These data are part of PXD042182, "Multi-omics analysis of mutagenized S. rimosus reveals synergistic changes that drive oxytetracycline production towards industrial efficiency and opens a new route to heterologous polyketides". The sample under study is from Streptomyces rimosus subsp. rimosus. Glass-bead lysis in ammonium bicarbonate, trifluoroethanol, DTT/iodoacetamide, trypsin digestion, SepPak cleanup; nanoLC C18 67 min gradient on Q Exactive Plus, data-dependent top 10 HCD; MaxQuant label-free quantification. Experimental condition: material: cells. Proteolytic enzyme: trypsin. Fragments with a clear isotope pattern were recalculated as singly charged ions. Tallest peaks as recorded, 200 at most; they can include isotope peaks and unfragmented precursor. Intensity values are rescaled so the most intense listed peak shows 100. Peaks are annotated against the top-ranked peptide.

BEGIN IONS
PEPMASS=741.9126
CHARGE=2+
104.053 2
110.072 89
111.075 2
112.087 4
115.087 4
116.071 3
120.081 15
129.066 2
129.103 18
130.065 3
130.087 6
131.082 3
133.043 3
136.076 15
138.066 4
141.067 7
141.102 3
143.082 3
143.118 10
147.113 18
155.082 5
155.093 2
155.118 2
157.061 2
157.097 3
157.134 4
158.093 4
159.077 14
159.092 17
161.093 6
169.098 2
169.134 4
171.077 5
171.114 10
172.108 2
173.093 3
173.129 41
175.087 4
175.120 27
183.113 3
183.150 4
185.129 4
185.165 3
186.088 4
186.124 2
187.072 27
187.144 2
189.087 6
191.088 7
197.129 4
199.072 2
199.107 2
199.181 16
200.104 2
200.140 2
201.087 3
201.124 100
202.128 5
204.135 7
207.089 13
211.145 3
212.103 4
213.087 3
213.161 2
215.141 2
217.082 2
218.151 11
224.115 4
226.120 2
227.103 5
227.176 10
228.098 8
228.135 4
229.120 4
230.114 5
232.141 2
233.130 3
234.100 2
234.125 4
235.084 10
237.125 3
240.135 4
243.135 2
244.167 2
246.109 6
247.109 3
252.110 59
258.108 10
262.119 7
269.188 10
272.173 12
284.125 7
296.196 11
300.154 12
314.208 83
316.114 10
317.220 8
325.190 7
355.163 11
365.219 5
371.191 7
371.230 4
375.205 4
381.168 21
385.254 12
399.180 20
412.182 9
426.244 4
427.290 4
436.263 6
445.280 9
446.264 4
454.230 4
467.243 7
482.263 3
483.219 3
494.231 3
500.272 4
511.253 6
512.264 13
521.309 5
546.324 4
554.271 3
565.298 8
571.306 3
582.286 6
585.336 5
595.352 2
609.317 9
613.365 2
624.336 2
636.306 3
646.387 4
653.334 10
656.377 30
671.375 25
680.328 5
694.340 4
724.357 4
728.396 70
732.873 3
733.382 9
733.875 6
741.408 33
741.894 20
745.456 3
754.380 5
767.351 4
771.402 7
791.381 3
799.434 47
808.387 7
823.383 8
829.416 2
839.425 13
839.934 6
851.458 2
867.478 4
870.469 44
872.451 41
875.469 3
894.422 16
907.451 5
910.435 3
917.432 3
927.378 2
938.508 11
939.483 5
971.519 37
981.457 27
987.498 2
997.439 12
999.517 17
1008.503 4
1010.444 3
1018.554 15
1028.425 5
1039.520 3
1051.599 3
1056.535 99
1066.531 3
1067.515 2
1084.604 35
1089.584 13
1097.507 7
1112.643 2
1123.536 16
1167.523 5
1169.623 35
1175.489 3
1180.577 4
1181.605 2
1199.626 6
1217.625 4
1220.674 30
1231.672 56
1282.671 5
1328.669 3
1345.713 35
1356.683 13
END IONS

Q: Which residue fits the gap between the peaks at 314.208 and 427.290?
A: The peaks are 113.082 apart, matching leucine or isoleucine (L/I) with residue mass 113.084.

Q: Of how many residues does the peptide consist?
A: It has 15 residues.

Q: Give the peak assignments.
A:
- y1 +K, 147.113
- y2 +A, 218.151
- y3 +V, 317.220
- y4 +Q, 445.280
- y6 +PE, 671.375
- y7 +G, 728.396
- y8 +A, 799.434
- y9 +A, 870.469
- y10 +E, 999.517
- y11 +G, 1056.535
- y12 +L, 1169.623
- b2 +SL, 201.124
- b3 +L, 314.208
- b4 +L, 427.290
- y1-H2O, 129.103
- y1-NH3, 130.087
- y2-H2O, 200.140
- b2-H2O, 183.113
- b3-H2O, 296.196
- b6-H2O, 595.352
- a2, 173.129
- int. AAG, 200.104
- int. AGP, 226.120
- int. GEA, 258.108
- int. GPE, 284.125
- int. LGE, 300.154
- int. PEQ, 355.163
- int. LGEA, 371.191
- int. GPEQ, 412.182
- int. PEQV, 454.230
- b2+i, 202.128

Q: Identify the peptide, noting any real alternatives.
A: SLLLGEAAGPEQVAK (99%)

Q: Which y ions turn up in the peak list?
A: y1, y2, y3, y4, y6, y7, y8, y9, y10, y11 and y12.

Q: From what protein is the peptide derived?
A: Ferrous iron efflux protein F (SRIMR7_25110, A0ABY3Z586), residues 215 to 229.

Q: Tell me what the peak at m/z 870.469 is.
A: The signal at m/z 870.469 corresponds to y9, namely the last 9 residues (AAGPEQVAK), charge 1+.